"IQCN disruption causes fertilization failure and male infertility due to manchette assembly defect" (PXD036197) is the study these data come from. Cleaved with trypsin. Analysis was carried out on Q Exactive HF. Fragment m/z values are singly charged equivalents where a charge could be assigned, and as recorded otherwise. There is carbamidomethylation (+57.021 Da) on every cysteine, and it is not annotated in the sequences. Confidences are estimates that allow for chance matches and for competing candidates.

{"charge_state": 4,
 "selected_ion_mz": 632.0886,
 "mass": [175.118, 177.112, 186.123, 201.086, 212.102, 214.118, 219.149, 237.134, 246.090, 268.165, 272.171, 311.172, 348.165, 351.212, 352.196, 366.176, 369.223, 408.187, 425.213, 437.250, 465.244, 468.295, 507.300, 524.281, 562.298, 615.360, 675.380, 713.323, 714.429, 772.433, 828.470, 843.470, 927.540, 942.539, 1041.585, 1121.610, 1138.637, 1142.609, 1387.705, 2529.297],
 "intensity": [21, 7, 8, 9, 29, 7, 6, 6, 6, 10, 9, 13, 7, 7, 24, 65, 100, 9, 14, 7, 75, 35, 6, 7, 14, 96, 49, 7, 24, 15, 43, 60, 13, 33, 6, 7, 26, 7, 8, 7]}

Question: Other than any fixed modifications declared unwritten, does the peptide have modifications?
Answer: No, none to report.

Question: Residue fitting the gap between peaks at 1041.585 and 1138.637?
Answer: Delta = 97.052; match: proline (P) (residue mass 97.053).

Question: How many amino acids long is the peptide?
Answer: A total of 23 residues.

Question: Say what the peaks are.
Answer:
y1 +R 175.118
y2 +P 272.171
y3 +P 369.223
y4 +V 468.295
y5 +F 615.360
y6 +V 714.429
y7 +N 828.470
y8 +V 927.540
y9 +N 1041.585
y10 +P 1138.637
b3 +DLH 366.176
b4 +V 465.244
b5 +P 562.298
b6 +I 675.380
b7 +P 772.433
b8 +A 843.470
b9 +V 942.539
b11 +AE 1142.609
b13 +MN 1387.705
y3-H2O 351.212
y3-NH3 352.196
y10-NH3 1121.610
b3-H2O 348.165
a4 437.250
NV-CO internal 186.123
AE internal 201.086
NP internal 212.102
NV internal 214.118
HV internal 237.134
MN internal 246.090
PAV internal 268.165
PNV internal 311.172
NPNV internal 425.213
PNVNV internal 524.281

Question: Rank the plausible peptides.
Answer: DLHVPIPAVAEMNPNVNVFVPPR
How sure: near certain

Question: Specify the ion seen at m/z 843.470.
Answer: The annotation at m/z 843.470 is b8, which stands for the first 8 residues (DLHVPIPA), charge 1+.